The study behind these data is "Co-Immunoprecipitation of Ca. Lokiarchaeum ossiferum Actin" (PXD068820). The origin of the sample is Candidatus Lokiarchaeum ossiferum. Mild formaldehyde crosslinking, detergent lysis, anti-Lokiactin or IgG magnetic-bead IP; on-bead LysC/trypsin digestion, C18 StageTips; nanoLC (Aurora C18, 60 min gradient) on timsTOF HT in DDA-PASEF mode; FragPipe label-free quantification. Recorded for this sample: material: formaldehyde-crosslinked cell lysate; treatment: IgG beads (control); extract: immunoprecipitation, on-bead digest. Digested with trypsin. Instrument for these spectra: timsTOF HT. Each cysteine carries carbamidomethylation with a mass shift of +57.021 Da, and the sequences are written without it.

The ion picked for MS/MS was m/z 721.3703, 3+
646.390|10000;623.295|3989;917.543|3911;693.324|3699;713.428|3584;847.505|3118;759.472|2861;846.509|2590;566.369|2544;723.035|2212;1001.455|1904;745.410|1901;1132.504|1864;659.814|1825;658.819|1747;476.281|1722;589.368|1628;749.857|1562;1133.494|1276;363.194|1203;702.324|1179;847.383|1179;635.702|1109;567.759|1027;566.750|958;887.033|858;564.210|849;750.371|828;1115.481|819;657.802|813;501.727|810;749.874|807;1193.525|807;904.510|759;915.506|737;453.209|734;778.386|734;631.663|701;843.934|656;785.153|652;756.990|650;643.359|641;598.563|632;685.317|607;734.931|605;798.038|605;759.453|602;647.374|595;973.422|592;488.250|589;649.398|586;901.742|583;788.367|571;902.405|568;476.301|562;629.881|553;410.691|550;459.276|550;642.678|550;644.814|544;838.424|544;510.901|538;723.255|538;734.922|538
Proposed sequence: ETKPEDFPGMIASIGILTSR
Probability correct: 0.99
Close rivals: nothing close
Modified residues: none | Precursor error: -9.2 ppm | Matched intensity: 52% | Protein: pyruvate, phosphate dikinase (NEF87_001511, A0ABY6HRP1) | Protein positions: 432-451
Peak identities:
646.390|10000 y_6;623.295|3989 b_11++;917.543|3911 y_9;693.324|3699 b_13-H2O++;713.428|3584 ?;847.505|3118 ?;759.472|2861 y_7;846.509|2590 y_8;566.369|2544 ?;723.035|2212 ?;1001.455|1904 b_9;745.410|1901 ?;1132.504|1864 b_10;659.814|1825 ?;658.819|1747 b_12++;476.281|1722 y_4;589.368|1628 y_5;749.857|1562 ?;1133.494|1276 ?;363.194|1203 y_3;702.324|1179 b_13++;847.383|1179 b_7;635.702|1109 ?;567.759|1027 ?;566.750|958 b_10++;887.033|858 ?;564.210|849 ?;750.371|828 b_14-NH3++;1115.481|819 b_10-NH3;657.802|813 ?;501.727|810 ?;749.874|807 b_14-H2O++;1193.525|807 ?;904.510|759 ?;915.506|737 ?;453.209|734 ?;778.386|734 b_15-H2O++;631.663|701 ?;843.934|656 b_16++;785.153|652 ?;756.990|650 ?;643.359|641 ?;598.563|632 ?;685.317|607 ?;734.931|605 ?;798.038|605 ?;759.453|602 ?;647.374|595 ?;973.422|592 ?;488.250|589 ?;649.398|586 ?;901.742|583 ?;788.367|571 ?;902.405|568 ?;476.301|562 ?;629.881|553 ?;410.691|550 ?;459.276|550 y_9++;642.678|550 ?;644.814|544 ?;838.424|544 ?;510.901|538 ?;723.255|538 ?;734.922|538 ?